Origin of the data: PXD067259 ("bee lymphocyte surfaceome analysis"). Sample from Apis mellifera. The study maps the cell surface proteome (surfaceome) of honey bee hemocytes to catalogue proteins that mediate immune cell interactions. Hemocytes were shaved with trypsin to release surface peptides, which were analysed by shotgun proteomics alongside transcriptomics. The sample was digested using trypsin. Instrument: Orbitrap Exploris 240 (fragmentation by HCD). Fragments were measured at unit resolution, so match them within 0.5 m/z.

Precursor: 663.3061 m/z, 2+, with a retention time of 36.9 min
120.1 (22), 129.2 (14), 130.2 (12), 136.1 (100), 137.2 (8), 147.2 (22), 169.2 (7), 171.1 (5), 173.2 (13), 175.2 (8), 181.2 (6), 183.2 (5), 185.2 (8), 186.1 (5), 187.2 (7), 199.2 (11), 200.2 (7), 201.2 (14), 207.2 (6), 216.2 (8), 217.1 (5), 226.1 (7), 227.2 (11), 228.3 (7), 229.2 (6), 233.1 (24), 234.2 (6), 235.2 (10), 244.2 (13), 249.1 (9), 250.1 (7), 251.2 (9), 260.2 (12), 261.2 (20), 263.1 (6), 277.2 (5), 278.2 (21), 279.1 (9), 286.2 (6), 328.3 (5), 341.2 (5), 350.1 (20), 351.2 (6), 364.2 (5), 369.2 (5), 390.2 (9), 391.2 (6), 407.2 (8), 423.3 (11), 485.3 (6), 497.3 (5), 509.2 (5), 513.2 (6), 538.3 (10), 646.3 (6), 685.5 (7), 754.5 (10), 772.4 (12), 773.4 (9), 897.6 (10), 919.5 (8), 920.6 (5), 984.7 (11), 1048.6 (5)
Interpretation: YNEFSFDYIK
Confidence in the match: very high
PTMs: none
Formula: C64H84N12O19
Calculated mass: 1324.5976 Da
Matched intensity: 29%
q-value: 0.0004
Peptide ends: one end was not made by the enzyme
Order taken from the database: Y1-N2
Fragment assignments: 120.1 is immonium F, 129.2 is y1-H2O, 147.2 is y1, 260.2 is y2, 261.2 is b2-NH3, 278.2 is b2, 390.2 is b3-NH3, 407.2 is b3, 423.3 is y3, 538.3 is y4, 685.5 is y5, 754.5 is y6-H2O, 772.4 is y6, 919.5 is y7, 920.6 is y7 iso1, 1048.6 is y8